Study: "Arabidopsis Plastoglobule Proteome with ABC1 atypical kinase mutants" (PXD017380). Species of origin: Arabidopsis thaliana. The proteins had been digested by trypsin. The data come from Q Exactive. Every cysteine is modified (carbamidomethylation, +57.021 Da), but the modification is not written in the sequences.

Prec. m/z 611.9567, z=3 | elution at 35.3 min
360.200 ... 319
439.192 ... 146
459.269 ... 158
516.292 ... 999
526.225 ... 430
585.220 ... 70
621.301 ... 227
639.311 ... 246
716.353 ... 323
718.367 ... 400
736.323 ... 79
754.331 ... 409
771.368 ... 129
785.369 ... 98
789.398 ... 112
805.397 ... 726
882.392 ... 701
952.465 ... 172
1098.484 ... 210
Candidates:
1. HETASIDQFSW[Oxidation]GVANR	0.90
PTMs: oxidation on W11
Calculated mass: 1832.8442 Da
Precursor mass error: +2.2 ppm
Cleavages seen: 10 of 15
Precursor neutral mass: 1832.848 Da
Peak assignments:
- 360.200: y3
- 459.269: y4
- 516.292: y5
- 718.367: y6
- 805.397: y7
- 952.465: y8
- 439.192: b4
- 526.225: b5
- 639.311: b6
- 754.331: b7
- 882.392: b8
- 621.301: b6-H2O
- 736.323: b7-H2O
- 1098.484: b10-H2O